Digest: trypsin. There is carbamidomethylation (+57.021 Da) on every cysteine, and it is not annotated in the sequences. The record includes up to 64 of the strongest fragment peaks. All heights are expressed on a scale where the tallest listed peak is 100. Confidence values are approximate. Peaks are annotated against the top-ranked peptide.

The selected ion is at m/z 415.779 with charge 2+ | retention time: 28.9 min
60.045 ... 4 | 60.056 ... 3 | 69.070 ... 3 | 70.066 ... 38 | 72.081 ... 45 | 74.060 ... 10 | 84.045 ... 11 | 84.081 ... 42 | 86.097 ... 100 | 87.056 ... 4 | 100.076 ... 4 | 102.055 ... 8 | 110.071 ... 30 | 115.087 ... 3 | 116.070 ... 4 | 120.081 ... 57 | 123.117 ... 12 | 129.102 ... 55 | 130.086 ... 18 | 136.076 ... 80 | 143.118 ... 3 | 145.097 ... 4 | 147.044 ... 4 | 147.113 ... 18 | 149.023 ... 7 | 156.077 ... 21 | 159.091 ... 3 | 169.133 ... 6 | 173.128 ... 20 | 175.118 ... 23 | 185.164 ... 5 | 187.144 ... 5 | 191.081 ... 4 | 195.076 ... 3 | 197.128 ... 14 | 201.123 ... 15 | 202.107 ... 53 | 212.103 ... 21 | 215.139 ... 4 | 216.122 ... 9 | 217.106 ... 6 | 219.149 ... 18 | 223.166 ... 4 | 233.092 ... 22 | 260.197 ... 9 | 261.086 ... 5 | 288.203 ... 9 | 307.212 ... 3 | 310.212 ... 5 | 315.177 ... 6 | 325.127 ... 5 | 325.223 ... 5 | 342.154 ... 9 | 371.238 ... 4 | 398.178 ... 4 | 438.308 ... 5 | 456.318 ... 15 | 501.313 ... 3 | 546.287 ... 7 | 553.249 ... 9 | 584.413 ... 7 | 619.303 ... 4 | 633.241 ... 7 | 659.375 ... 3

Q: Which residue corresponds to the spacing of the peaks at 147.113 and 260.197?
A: A gap of 113.084 fits leucine or isoleucine (L/I), residue mass 113.084.

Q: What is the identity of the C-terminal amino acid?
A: K = lysine.

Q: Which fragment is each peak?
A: 70.066 = imm(P), 72.081 = imm(V), 84.081 = imm(K-NH3), 86.097 = imm(L/I), 120.081 = imm(F), 129.102 = y1-H2O, 130.086 = y1-NH3, 147.113 = y1, 219.149 = a2, 260.197 = y2, 310.212 = int(PVL), 325.223 = int(VKP), 438.308 = y4-H2O, 456.318 = y4, 584.413 = y5

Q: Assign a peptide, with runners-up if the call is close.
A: FVKPVLK, probability 95%

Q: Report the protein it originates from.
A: Putative troponin I (A0A3Q0KCV6), residues 174 to 180 (other genes whose proteins hold it: 1).

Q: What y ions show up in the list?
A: y1, y2, y4 and y5.

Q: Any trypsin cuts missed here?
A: Missed sites: 0.

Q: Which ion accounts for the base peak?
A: m/z 86.097 = imm(L/I); the immonium ion of leucine or isoleucine.